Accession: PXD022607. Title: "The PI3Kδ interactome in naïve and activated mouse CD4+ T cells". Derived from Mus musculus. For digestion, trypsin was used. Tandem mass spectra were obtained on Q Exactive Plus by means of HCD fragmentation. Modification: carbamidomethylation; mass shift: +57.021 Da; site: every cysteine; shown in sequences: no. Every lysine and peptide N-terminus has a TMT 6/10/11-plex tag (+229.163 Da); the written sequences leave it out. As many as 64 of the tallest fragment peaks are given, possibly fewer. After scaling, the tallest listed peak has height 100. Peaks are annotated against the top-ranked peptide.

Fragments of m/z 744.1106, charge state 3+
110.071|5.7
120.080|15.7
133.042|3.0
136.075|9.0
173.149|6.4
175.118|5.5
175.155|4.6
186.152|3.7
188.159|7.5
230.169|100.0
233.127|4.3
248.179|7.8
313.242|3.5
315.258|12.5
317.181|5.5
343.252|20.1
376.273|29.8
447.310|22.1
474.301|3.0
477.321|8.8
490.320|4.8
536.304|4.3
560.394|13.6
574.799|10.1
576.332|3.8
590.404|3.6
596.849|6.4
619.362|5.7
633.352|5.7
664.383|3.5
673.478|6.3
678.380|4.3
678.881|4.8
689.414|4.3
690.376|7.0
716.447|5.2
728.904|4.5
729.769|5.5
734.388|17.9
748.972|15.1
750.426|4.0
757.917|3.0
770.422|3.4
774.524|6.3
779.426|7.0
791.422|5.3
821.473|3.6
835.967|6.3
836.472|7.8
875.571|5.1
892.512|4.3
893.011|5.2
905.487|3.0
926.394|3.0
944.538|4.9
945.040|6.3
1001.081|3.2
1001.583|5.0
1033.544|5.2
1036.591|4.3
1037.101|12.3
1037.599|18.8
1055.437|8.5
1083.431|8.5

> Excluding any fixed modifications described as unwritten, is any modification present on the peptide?
No, there is none to report.

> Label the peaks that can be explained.
y1 +K at 376.273, y2 +A at 447.310, y3 +I at 560.394, y4 +L at 673.478, y5 +T at 774.524, y6 +T at 875.571, y9 2+ +TKY at 748.972, y12 2+ +FED at 944.538, b1 +L at 343.252, b2 +F at 490.320, b3 +E at 619.362, b4 +D at 734.388, b6 2+ +TK at 596.849, b7 2+ +Y at 678.380, b8 2+ +T at 728.904, b9 2+ +T at 779.426, b10 2+ +L at 835.967, b11 2+ +I at 892.512, b9-H2O 2+ at 770.422, a1 at 315.258, imm. F at 120.080, imm. Y at 136.075, whole tag at 230.169, b7 2+ M+1 at 678.881, b10 2+ M+1 at 836.472, b11 2+ M+1 at 893.011, y12 2+ M+1 at 945.040

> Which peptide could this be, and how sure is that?
LFEDTKYTTLIAK
Est. probability: 0.99